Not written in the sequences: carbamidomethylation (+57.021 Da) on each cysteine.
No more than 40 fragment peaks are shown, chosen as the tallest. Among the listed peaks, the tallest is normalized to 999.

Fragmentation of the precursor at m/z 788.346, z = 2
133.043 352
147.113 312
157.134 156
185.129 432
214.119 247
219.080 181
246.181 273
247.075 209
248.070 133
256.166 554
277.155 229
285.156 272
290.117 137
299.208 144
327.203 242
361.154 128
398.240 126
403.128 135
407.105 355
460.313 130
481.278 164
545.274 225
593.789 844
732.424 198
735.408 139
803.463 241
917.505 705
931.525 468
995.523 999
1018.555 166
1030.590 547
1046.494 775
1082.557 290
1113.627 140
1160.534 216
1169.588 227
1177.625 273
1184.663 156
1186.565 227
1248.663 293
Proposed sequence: MDCSSPYAM(ox)ASLVK (99%)
Mods: oxidation on M9; Monoisotopic mass: 1574.6779 Da; Backbone bonds with an ion: 7 of 13; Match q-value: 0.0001; Protein: Phosphoglucomutase (pgm, P74643); Precursor neutral mass: 1574.677 Da; Residues the ladder does not order: M1-D2, P6-Y7, A8-L12
Interpreted peaks:
133.043 352 Imm-C(cam)
147.113 312 y1
157.134 156 unknown
185.129 432 unknown
214.119 247 unknown
219.080 181 a2
246.181 273 y2
247.075 209 b2
248.070 133 unknown
256.166 554 unknown
277.155 229 unknown
285.156 272 unknown
290.117 137 int(AM(ox)A)
299.208 144 unknown
327.203 242 unknown
361.154 128 unknown
398.240 126 unknown
403.128 135 unknown
407.105 355 b3
460.313 130 unknown
481.278 164 unknown
545.274 225 unknown
593.789 844 unknown
732.424 198 unknown
735.408 139 y7
803.463 241 unknown
917.505 705 unknown
931.525 468 y9-CH4SO
995.523 999 y9
1018.555 166 y10-CH4SO
1030.590 547 unknown
1046.494 775 unknown
1082.557 290 y10
1113.627 140 unknown
1160.534 216 unknown
1169.588 227 y11
1177.625 273 unknown
1184.663 156 unknown
1186.565 227 unknown
1248.663 293 unknown
Likely interfering peptide: IAAAAM(ox)INANSATIVK (2+), giving b2 185.129, b3 256.166, b4 327.203, b5 398.240, y4 460.313, b6 545.274, y7 732.424, y8 803.463, y9 917.505, y10 1030.590, y11 1177.625, y12 1248.663

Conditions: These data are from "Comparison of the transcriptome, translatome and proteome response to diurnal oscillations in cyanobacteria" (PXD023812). Material from Synechocystis sp. PCC 6803 substr. GT-I was analysed. Experimental condition: strain: PCC 6803 substrain GT-I; material: cells; medium: BG-11; setting: turbidostat photobioreactor, artificial day-night light regime, 7% CO2. The protein sample was treated with trypsin for digestion. The measurements used Q Exactive HF as the mass spectrometer and HCD for fragmentation.